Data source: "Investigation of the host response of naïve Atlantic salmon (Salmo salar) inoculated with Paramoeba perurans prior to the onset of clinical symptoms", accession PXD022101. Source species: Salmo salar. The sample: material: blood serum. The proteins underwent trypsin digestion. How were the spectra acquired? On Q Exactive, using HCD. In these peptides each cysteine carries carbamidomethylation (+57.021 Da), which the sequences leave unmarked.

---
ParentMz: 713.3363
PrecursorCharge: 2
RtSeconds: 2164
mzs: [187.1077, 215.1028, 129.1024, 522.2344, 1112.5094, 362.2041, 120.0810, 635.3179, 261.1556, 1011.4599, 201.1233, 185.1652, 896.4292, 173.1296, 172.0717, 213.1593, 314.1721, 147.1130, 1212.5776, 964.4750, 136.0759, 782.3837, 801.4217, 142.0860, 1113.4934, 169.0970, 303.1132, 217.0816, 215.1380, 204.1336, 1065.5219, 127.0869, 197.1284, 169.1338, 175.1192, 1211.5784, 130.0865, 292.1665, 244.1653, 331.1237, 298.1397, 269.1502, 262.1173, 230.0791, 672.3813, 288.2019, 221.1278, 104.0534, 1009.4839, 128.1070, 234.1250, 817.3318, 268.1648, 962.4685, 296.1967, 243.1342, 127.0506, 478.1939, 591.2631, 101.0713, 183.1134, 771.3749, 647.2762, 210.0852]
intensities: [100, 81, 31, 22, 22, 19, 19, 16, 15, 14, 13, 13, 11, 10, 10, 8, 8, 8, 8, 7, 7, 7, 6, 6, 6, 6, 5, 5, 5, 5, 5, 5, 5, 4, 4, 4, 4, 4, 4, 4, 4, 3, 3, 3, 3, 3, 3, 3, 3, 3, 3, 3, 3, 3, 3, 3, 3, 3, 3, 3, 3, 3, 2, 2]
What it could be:
1. DVVTDNFLCTGGK 0.99
Theoretical neutral mass: 1424.6606 Da; Error: -1.8 ppm; Share of listed intensity explained: 72%; Bonds covered: 11 of 12; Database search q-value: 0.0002; From protein: C3/C5 convertase (LOC106563698, A0A1S3L2E5); Protein's organism: Salmo salar; Neutral mass: 1424.658 Da; Residues whose order the peaks leave open: D1-V2
Identified fragments: 187.1077 -> a2; 215.1028 -> b2; 129.1024 -> y1-H2O; 522.2344 -> y5; 1112.5094 -> y10; 362.2041 -> y4; 120.0810 -> F immonium; 635.3179 -> y6; 261.1556 -> y3; 1011.4599 -> y9; 201.1233 -> internal-VT; 896.4292 -> y8; 173.1296 -> internal-VT-CO; 314.1721 -> b3; 147.1130 -> y1; 782.3837 -> y7; 217.0816 -> internal-TD; 204.1336 -> y2; 1211.5784 -> y11; 130.0865 -> y1-NH3; 331.1237 -> internal-TDN; 262.1173 -> internal-NF; 230.0791 -> internal-DN; 234.1250 -> internal-NF-CO; 478.1939 -> internal-TDNF; 183.1134 -> internal-VT-H2O